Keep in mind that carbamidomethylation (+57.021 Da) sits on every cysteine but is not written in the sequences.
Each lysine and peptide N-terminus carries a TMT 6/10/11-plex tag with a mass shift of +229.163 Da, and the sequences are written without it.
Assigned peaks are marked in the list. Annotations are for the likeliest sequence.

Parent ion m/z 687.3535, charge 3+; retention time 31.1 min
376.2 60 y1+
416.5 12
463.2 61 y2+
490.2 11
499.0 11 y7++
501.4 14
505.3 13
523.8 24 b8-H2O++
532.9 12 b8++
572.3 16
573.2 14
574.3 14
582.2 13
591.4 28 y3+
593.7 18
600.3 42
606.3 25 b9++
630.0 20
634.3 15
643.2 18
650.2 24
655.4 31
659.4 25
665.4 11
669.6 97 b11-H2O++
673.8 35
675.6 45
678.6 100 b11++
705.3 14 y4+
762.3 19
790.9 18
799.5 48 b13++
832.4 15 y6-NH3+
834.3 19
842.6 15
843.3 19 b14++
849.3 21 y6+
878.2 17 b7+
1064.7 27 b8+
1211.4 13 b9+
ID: TQGSSTSWFGSNQSK
ID confidence: 99%
Also possible: none close
Mods: only the fixed ones | Formula: C83[13C]8H140N22[15N]2O30 | Precursor error: +0.5 ppm | Explained intensity: 56% | Bonds covered: 7 of 14 | From protein: Rho GTPase-activating protein 12 (ARHGAP12, Q8IWW6) | Protein positions: 503-517 | Observed mass: 2059.039 Da | Order not fixed by the main ion series: T1-S7, G10-S11

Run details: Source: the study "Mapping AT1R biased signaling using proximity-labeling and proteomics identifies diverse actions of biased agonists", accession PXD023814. The sample under study is from Homo sapiens. The sample: material: cells (streptavidin-enriched proximity-labeled proteins); genotype: doxycycline-inducible AT1R-APEX overexpression; extract: biotin-streptavidin enrichment; method: TMT multiplexed labeling, Orbitrap. Cleavage enzyme: trypsin. Method used for fragmentation: CID. The fragment scans are low resolution (about ±0.5 m/z).